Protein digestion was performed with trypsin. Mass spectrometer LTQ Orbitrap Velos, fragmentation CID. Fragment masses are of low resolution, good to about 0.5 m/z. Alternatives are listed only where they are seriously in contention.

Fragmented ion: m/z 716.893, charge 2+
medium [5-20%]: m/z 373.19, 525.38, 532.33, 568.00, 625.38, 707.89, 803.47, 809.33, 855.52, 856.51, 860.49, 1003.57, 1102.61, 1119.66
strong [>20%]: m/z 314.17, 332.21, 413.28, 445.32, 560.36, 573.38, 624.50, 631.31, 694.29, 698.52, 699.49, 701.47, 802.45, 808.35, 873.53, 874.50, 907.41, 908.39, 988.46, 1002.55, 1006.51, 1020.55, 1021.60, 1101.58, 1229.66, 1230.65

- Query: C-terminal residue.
  K, lysine.

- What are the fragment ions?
  y_3 +QGK (332.21), y_4 +L (445.32), y_5 +Q (573.38), y_6 +Q (701.47), y_7 +T (802.45), y_8 +A (873.53), y_9 +F (1020.55), y_10 +V (1119.66), b_3 +LAE (314.17), b_4 +V (413.28), b_5 +F (560.36), b_6 +A (631.31), b_8 +TQ (860.49), b_9 +Q (988.46), b_10 +L (1101.58), b_11 +Q (1229.66), y_8-H2O (855.52), y_8-NH3 (856.51), y_9-H2O (1002.55), a_5 (532.33), precursor-H2O²⁺ (707.89), y_7 M+1 (803.47), y_8 M+1 (874.50), y_9 M+1 (1021.60)

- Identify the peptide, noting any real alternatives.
  LAEVFATQQLQGK
Estimated confidence: 99%
Competing matches: none